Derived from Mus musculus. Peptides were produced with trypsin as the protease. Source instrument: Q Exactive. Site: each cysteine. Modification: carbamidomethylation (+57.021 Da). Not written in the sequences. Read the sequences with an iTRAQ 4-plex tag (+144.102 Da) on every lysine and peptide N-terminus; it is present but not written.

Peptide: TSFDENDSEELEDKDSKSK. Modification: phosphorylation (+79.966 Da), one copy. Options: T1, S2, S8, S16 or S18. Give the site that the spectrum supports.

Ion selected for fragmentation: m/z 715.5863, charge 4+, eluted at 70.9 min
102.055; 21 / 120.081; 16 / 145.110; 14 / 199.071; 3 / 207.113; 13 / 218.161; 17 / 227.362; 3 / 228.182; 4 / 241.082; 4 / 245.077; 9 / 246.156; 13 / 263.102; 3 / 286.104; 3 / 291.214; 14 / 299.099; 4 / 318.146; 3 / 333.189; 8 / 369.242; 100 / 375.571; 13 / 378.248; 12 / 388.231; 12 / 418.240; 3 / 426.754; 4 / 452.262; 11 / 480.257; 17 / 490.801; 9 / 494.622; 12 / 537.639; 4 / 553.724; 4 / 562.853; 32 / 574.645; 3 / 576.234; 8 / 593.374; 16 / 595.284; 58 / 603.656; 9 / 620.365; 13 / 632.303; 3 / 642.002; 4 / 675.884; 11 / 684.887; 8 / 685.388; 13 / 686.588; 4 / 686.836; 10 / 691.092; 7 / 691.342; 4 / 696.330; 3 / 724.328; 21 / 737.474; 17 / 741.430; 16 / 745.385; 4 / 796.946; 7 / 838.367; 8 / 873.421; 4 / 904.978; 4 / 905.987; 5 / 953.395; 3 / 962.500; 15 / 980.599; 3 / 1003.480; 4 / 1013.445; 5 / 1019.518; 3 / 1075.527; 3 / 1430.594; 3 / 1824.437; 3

S8 is the modified position, so the peptide reads TSFDENDS[Phospho]EELEDKDSKSK. Localization to S8 is in line with b3 at 480.257, b4 at 595.284 and b5 at 724.328; localization to S2 is not. Agreement with b3 at 480.257, b4 at 595.284 and b5 at 724.328 is found for S8 but not for T1. ion(s): y4²⁺ at 369.242, y6²⁺ at 562.853 and y4 at 737.474 | fits: S8 | does not fit: S16.

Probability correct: 99%
Peak labels: immonium E 102.055 | immonium F 120.081 | intact tag 145.110 | a1 218.161 | internal-DE 245.077 | b1 246.156 | internal-FD 263.102 | y1 291.214 | b2 333.189 | y4²⁺ 369.242 | y6³⁺ 375.571 | y2 378.248 | internal-DK 388.231 | y5-NH3²⁺ 418.240 | y5²⁺ 426.754 | a3 452.262 | b3 480.257 | y9³⁺ 494.622 | y10³⁺ 537.639 | y6²⁺ 562.853 | b4 595.284 | y7²⁺ 620.365 | internal-EDKD 632.303 | y8-H2O²⁺ 675.884 | y8²⁺ 684.887 | y8²⁺ iso1 685.388 | p-H3PO4⁴⁺ 691.092 | p-H3PO4⁴⁺ iso1 691.342 | a5 696.330 | b5 724.328 | y4 737.474 | y9²⁺ 741.430 | y10-H2O²⁺ 796.946 | b6 838.367 | y12-H3PO4²⁺ 904.978 | b7 953.395 | y13-H3PO4²⁺ 962.500 | y14-H3PO4²⁺ 1019.518